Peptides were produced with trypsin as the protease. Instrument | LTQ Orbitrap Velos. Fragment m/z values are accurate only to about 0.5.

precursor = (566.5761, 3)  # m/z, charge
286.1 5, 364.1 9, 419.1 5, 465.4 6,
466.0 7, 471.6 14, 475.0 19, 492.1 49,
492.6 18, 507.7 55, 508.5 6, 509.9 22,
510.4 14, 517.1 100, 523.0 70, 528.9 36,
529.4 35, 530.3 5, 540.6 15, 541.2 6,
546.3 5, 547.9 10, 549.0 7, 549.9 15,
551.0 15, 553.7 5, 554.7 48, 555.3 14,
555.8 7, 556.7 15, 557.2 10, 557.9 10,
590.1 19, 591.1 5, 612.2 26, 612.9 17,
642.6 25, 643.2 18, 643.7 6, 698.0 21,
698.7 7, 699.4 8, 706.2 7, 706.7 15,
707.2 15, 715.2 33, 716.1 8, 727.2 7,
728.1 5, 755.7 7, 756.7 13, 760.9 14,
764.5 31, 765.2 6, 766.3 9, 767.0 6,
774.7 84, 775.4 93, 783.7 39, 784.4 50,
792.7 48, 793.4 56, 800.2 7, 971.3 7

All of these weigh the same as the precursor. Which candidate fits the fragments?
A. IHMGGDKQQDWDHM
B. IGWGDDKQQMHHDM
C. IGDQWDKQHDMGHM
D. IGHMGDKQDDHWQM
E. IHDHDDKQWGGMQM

C, which is IGDQWDKQHDMGHM.

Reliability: very high, 99%
Peak assignments: 517.1 (b13^3+), 774.7 (b13^2+), 492.1 (y8^2+), 554.7 (b9^2+), 792.7 (y13^2+), 528.9 (y13^3+), 715.2 (b6), 764.5 (y12^2+), 612.2 (b10^2+), 642.6 (y10^2+), 509.9 (y12^3+), 475.0 (y4), 590.1 (y5), 549.9 (y9^2+), 707.2 (y11^2+), 716.1 (b6 iso1), 727.2 (y6), 971.3 (b8), 706.2 (b12^2+), 591.1 (y5 iso1), 286.1 (b3)